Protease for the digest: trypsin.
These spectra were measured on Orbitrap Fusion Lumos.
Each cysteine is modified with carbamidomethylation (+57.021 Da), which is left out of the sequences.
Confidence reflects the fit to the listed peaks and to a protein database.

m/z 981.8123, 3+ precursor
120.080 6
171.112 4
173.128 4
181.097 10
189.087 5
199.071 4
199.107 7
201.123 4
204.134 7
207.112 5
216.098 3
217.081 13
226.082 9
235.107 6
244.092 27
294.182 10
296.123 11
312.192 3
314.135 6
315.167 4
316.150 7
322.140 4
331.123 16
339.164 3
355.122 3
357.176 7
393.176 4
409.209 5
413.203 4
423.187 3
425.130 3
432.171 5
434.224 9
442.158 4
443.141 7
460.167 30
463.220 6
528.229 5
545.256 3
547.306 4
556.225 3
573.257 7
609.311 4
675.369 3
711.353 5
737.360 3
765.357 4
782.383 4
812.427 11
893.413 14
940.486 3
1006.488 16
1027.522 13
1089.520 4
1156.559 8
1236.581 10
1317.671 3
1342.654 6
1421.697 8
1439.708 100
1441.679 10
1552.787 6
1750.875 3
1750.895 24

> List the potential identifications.
SENEIASFSLDPTLPSVESQHQITEGK, probability 0.99

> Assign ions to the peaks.
- y13, 1439.708
- b4, 460.167
- internal EN, 244.092
- y16, 1750.895
- b3, 331.123
- b2, 217.081
- y9, 1027.522
- y7, 812.427
- internal DPT-H2O, 296.123
- internal PT-H2O, 181.097
- internal PTL-H2O, 294.182
- y4, 434.224
- internal EN-H2O, 226.082
- y13-H2O, 1421.697
- y10, 1156.559
- b4-NH3, 443.141
- internal NEI, 357.176
- y3-NH3, 316.150
- b5, 573.257
- y2, 204.134
- internal PT, 199.107
- y12, 1342.654
- internal DPT, 314.135
- immonium F, 120.080
- internal FSLD, 463.220
- internal SF, 235.107
- y14, 1552.787
- internal SF-CO, 207.112
- a2, 189.087
- a4, 432.171
- y13-H2O++, 711.353
- b4-H2O, 442.158
- y5, 547.306
- internal SLDP, 413.203
- internal SL, 201.123
- b2-H2O, 199.071
- internal SFS, 322.140
- internal PT-CO, 171.112
- internal SL-CO, 173.128
- y3-H2O, 315.167
- internal ASFS, 393.176
- b5-NH3, 556.225
- y6, 675.369
- internal NEI-H2O, 339.164
- internal SQ, 216.098
- internal PTL, 312.192
- a5, 545.256
- y8, 940.486

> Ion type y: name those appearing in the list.
y2, y4, y5, y6, y7, y8, y9, y10, y12, y13, y14 and y16.

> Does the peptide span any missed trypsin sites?
No site was missed.

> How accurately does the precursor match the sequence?
The calculated m/z comes out at 981.8121, for an error of +0.2 ppm.

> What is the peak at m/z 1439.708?
m/z 1439.708 is labelled y13, which refers to the last 13 residues (PSVESQHQITEGK), charge 1+.